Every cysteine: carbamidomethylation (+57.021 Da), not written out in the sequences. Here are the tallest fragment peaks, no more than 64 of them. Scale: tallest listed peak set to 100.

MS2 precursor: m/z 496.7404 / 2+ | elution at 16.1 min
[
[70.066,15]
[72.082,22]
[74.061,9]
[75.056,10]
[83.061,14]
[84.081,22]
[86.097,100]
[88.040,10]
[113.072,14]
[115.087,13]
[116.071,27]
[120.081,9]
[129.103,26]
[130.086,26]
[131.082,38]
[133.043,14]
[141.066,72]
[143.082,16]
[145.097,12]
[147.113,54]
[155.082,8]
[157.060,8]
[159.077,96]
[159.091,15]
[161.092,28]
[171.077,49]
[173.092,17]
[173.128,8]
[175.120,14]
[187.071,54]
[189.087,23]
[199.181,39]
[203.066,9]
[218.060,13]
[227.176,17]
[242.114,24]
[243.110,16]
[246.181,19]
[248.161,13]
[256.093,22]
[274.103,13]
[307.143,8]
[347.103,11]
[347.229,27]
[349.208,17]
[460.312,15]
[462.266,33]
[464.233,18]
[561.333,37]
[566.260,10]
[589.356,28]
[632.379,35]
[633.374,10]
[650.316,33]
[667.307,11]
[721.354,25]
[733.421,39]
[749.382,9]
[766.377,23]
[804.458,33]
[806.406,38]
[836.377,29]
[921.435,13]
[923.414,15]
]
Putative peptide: ADGCELTVK
Est. probability: 99%
Mods: only the fixed ones; Chemical formula: C40H69N11O16S; Theoretical neutral mass: 991.4644 Da; Error: +1.8 ppm; Bonds covered: 8 of 8; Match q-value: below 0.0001; Neutral mass: 991.466 Da; Residues whose order the peaks leave open: none
Matched peaks:
y(1)	147.113
y(2)	246.181
y(3)	347.229
y(4)	460.312
y(5)	589.356
y(6)	749.382
y(7)	806.406
y(8)	921.435
b(2)	187.071
y(1)-18	129.103
y(1)-17	130.086
a(2)	159.077
int GCE	347.103
imm V	72.082
imm T	74.061
imm K-17	84.081
imm L/I	86.097
imm D	88.040
imm C(cam)	133.043

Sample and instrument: The digesting enzyme was trypsin. These are HCD spectra.